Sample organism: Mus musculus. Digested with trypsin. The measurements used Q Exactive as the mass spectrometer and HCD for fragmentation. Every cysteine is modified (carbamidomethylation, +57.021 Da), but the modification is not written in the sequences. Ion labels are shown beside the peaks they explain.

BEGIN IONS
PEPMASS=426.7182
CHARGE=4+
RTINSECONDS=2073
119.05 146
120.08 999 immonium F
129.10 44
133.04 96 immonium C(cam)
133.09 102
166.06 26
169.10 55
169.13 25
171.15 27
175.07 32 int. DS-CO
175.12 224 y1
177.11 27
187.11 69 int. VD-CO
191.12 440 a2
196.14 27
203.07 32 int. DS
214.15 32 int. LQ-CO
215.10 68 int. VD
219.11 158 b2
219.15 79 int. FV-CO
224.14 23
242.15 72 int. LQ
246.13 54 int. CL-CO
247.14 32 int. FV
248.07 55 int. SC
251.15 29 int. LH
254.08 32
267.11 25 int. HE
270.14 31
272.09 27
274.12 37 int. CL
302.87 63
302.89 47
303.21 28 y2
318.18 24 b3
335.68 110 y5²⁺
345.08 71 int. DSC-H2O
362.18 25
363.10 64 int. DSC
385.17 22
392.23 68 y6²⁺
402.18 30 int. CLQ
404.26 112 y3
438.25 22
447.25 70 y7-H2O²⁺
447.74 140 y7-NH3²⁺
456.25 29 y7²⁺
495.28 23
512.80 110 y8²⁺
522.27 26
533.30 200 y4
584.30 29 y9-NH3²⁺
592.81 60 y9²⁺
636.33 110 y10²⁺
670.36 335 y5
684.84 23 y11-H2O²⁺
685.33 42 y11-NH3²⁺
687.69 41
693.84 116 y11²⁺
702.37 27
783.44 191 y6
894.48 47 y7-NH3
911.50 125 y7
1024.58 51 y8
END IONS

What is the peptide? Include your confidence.
AFVDSCLQLHETKR
Estimated confidence: high
Not ruled out: none

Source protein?
Long-chain specific acyl-CoA dehydrogenase, mitochondrial (Acadl, P51174), residues 346 to 359.